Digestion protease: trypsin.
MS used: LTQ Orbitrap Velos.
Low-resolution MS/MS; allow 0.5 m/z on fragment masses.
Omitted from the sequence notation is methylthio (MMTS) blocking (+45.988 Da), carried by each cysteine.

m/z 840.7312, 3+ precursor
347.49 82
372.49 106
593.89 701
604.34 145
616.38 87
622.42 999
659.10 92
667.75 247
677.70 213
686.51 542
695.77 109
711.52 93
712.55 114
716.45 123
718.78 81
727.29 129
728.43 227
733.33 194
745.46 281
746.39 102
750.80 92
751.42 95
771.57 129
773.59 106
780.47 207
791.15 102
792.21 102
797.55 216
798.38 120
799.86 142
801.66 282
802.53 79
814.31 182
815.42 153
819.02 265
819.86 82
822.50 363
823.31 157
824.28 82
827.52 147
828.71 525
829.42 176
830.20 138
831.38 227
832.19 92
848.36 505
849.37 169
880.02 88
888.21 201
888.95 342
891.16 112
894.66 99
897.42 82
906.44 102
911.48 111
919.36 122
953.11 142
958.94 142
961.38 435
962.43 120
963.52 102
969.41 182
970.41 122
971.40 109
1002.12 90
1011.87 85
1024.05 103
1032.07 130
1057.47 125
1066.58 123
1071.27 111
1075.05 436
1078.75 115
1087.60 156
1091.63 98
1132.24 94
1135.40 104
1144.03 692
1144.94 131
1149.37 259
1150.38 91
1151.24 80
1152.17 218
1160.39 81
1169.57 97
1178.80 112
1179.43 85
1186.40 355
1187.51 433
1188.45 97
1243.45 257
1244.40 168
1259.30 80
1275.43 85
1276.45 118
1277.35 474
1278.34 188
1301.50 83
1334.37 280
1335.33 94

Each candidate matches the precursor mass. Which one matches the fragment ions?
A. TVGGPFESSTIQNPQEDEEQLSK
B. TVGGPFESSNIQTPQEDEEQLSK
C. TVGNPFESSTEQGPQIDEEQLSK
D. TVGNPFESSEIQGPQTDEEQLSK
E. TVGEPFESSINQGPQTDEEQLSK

Answer: C
Ion types: b and y; matched: 9 for A, 8 for B, 25 for C, 15 for D and 7 for E.

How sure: confident
What each peak is: 593.89 y10 2+ | 604.34 y5 | 622.42 y11 2+ | 667.75 b13 2+ | 686.51 y12 2+ | 716.45 b14 2+ | 733.33 y6 | 750.80 y13 2+ | 780.47 b15 2+ | 848.36 y7 | 849.37 y7 isotope | 888.21 y16 2+ | 919.36 b9 | 953.11 y17 2+ | 958.94 b18 2+ | 961.38 y8 | 962.43 y8 isotope | 1075.05 y19 2+ | 1087.60 b20 2+ | 1144.03 b21 2+ | 1149.37 b11 | 1150.38 b11 isotope | 1160.39 y21 2+ | 1186.40 y10 | 1187.51 b22 2+ | 1243.45 y11 | 1244.40 y11 isotope | 1259.30 b12-H2O | 1277.35 b12 | 1278.34 b12 isotope | 1334.37 b13 | 1335.33 b13 isotope